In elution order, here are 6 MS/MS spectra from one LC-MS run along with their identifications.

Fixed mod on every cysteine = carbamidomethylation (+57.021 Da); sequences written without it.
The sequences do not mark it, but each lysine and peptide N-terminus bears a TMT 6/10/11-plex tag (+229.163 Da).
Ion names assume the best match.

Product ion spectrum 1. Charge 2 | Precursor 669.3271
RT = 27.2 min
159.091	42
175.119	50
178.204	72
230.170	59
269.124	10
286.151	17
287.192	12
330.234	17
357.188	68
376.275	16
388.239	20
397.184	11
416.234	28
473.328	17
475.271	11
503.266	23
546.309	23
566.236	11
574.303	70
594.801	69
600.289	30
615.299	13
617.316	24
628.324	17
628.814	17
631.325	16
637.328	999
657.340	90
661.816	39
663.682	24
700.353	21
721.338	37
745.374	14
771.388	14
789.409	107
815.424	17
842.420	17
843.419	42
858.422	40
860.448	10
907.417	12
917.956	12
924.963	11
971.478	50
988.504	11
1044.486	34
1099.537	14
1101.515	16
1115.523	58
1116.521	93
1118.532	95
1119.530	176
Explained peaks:
175.119: y1 +R
617.316: y4 +WQQ
287.192: b1 +G
416.234: b2 +E
503.266: b3 +S
574.303: b4 +A
721.338: b5 +M(+15.99)
907.417: b6 +W
286.151: y2-NH3
600.289: y4-NH3
700.353: y5-CH4SO
771.388: y6-CH4SO
858.422: y7-CH4SO
657.340: b5-CH4SO
843.419: b6-CH4SO
971.478: b7-CH4SO
1099.537: b8-CH4SO
388.239: a2
475.271: a3
546.309: a4
637.328: precursor-CH4SO²⁺
159.091: immonium W
230.170: tag ion
Peptide matches:
#1 GESAM(+15.99)WQQR | fairly confident
Modified residues: oxidation on M5
Monoisotopic mass: 1336.6397 Da
Share of listed intensity explained: 61%
From protein: Golgin subfamily A member 2 (Golga2, Q921M4)
Observed mass: 1336.640 Da

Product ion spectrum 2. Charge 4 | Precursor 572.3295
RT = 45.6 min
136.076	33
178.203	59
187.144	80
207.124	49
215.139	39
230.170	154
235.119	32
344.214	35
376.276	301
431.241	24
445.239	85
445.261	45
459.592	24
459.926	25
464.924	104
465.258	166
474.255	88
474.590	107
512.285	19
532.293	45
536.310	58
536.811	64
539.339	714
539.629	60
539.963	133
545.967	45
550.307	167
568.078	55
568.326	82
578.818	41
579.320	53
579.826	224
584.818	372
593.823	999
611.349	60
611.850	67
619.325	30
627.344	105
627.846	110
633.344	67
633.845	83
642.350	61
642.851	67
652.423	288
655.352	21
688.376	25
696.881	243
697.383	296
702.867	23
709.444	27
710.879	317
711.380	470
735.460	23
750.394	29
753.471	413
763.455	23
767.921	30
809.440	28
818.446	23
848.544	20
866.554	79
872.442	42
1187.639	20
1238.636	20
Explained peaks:
376.276: y1 +K
539.339: y2 +Y
652.423: y3 +I
753.471: y4 +T
866.554: y5 +L
344.214: b1 +N
445.261: b2 +T
532.293: b3 +S
619.325: b4 +S
445.239: b6²⁺ +NR
550.307: b8²⁺ +PL
593.823: b9²⁺ +S
642.350: b10²⁺ +P
710.879: b11²⁺ +H
474.255: b11³⁺
735.460: y4-H2O
848.544: y5-H2O
872.442: b6-NH3
584.818: b9-H2O²⁺
633.344: b10-H2O²⁺
568.078: precursor-NH3⁴⁺
187.144: int LT-CO
207.124: int PH-CO
215.139: int LT
235.119: int PH
136.076: immonium Y
230.170: tag ion
474.590: b11³⁺ 13C
568.326: precursor-NH3⁴⁺ 13C
633.845: b10-H2O²⁺ 13C
642.851: b10²⁺ 13C
711.380: b11²⁺ 13C
Peptide matches:
#1 NTSSNRPLSPHLTIYK | confident
Modified residues: only the fixed ones
Monoisotopic mass: 2285.2898 Da
Share of listed intensity explained: 71%
From protein: Succinate dehydrogenase cytochrome b560 subunit, mitochondrial (Sdhc, Q9CZB0)
Observed mass: 2285.289 Da

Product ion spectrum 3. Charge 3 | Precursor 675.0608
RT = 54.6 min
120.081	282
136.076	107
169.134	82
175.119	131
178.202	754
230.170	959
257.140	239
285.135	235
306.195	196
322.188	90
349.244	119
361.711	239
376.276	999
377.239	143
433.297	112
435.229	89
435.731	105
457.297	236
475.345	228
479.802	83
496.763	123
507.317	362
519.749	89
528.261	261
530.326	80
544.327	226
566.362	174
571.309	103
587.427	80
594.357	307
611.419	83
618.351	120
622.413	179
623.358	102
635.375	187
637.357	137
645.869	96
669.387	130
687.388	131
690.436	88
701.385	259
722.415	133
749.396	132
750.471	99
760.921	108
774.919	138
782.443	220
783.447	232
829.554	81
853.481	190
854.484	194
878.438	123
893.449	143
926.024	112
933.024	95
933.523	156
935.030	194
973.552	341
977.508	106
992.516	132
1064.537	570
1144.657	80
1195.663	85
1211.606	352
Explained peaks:
376.276: y1 +K
475.345: y2 +V
622.413: y3 +F
750.471: y4 +Q
587.427: b1 +K
829.554: b3 +LE
479.802: b4²⁺ +E
544.327: b5²⁺ +E
1144.657: b6 +G
637.357: b7²⁺ +E
701.385: b8²⁺ +Q
774.919: b9²⁺ +F
669.387: precursor-NH3³⁺
120.081: immonium F
230.170: tag ion
Peptide matches:
#1 KLEEEGEQFVK | confident
Modified residues: only the fixed ones
Monoisotopic mass: 2022.1606 Da
Share of listed intensity explained: 31%
From protein: Sterol carrier protein 2 (Scp2, P32020)
Observed mass: 2022.161 Da
Probable second peptide in the scan: LNHQM(+15.99)EGLAFQMK (3+, m/z 674.36): b2 457.297, y2 507.317, b3 594.357, y3 635.375, b4 722.415, y4 782.443, y5 853.481

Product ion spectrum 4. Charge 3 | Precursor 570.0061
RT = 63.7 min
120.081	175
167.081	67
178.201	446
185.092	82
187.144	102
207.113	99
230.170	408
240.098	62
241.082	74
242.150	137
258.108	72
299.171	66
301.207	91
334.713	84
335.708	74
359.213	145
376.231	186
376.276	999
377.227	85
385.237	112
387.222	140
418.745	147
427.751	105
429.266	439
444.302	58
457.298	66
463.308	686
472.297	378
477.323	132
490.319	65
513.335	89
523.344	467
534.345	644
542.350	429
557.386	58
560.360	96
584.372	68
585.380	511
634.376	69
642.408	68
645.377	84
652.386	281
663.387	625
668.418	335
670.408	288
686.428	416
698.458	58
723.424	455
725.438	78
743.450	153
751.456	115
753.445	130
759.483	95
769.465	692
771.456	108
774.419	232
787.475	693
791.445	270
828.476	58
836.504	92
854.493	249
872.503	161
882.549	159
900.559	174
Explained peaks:
376.276: y1 +K
523.344: y2 +F
652.386: y3 +E
723.424: y4 +A
836.504: y5 +L
301.207: b1 +A
429.266: b2 +Q
542.350: b3 +L
670.408: b4 +Q
771.456: b5 +T
872.503: b6 +T
634.376: y3-H2O
753.445: b5-H2O
854.493: b6-H2O
387.222: int TTLA
120.081: immonium F
230.170: tag ion
Peptide matches:
#1 AQLQTTLAEFK | confident
Modified residues: only the fixed ones
Monoisotopic mass: 1706.9973 Da
Share of listed intensity explained: 35%
From protein: C-type lectin domain family 4 member G (Clec4g, Q8BNX1)
Observed mass: 1706.996 Da

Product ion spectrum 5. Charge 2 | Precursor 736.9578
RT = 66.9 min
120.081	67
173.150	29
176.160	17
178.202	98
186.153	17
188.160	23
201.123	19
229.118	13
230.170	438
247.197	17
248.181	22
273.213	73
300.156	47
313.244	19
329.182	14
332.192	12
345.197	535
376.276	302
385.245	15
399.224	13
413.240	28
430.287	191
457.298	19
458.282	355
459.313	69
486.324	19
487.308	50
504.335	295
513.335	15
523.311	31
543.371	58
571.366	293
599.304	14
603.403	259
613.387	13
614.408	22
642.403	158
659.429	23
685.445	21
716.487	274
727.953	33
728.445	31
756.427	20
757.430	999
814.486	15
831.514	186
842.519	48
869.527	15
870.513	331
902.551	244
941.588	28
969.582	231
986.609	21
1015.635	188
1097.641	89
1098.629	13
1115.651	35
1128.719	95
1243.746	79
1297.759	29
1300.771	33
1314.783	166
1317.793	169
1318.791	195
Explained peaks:
376.276: y1 +K
504.335: y2 +Q
603.403: y3 +V
716.487: y4 +I
831.514: y5 +D
902.551: y6 +A
1015.635: y7 +L
1128.719: y8 +I
345.197: b1 +D
458.282: b2 +I
571.366: b3 +L
642.403: b4 +A
757.430: b5 +D
870.513: b6 +I
969.582: b7 +V
1097.641: b8 +Q
486.324: y2-H2O
487.308: y2-NH3
814.486: y5-NH3
430.287: a2
543.371: a3
614.408: a4
842.519: a6
941.588: a7
727.953: precursor-H2O²⁺
728.445: precursor-NH3²⁺
201.123: int DI-CO
229.118: int DI
300.156: int LAD
399.224: int ADIV
413.240: int ILAD
230.170: tag ion
Peptide matches:
#1 DILADIVQK | confident
Modified residues: only the fixed ones
Monoisotopic mass: 1471.9016 Da
Share of listed intensity explained: 81%
From protein: Aldehyde oxidase 1 (Aox1, O54754)
Observed mass: 1471.901 Da

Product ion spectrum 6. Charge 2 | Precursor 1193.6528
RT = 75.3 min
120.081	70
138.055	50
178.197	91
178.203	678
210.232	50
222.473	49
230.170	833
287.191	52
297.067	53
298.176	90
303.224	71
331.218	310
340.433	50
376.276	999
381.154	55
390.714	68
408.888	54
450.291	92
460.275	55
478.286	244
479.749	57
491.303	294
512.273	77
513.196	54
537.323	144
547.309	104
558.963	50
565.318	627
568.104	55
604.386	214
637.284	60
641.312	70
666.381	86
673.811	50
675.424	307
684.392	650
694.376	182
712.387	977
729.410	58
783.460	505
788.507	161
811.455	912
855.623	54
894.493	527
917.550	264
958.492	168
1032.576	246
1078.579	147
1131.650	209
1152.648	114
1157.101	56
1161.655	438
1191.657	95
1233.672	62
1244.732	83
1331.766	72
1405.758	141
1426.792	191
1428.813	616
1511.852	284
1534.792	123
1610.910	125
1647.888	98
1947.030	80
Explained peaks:
376.276: y1 +K
491.303: y2 +D
604.386: y3 +L
675.424: y4 +A
788.507: y5 +I
917.550: y6 +E
1032.576: y7 +D
1131.650: y8 +V
1244.732: y9 +L
1331.766: y10 +S
666.381: y10²⁺
1428.813: y11 +P
331.218: b1 +T
478.286: b2 +F
565.318: b3 +S
712.387: b4 +F
811.455: b5 +V
958.492: b6 +M(+15.99)
1511.852: y12-CH4SO
1610.910: y13-CH4SO
460.275: b2-H2O
547.309: b3-H2O
694.376: b4-H2O
894.493: b6-CH4SO
1078.579: b8-CH4SO
1191.657: b9-CH4SO
1405.758: b11-CH4SO
1534.792: b12-CH4SO
1647.888: b13-CH4SO
1947.030: b16-CH4SO
303.224: a1
450.291: a2
537.323: a3
684.392: a4
783.460: a5
1161.655: precursor-CH4SO²⁺
298.176: int PSL
512.273: int PSLVD
641.312: int PSLVDE
120.081: immonium F
230.170: tag ion
Peptide matches:
#1 TFSFVM(+15.99)PSLVDEIALDK | confident
Modified residues: oxidation on M6
Monoisotopic mass: 2385.2907 Da
Share of listed intensity explained: 85%
Observed mass: 2385.291 Da

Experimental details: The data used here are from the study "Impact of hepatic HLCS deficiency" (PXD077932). Organism: Mus musculus. Recorded for this sample: run type: fraction series; material: liver; genotype: Hlcs floxed; time: 24 h fasted; tmt mix: eGFP-injected control and iCre-injected Hlcs liver knockout; fraction: 9. The protein sample was treated with trypsin for digestion. MS/MS on Orbitrap Fusion Lumos, fragmentation by HCD.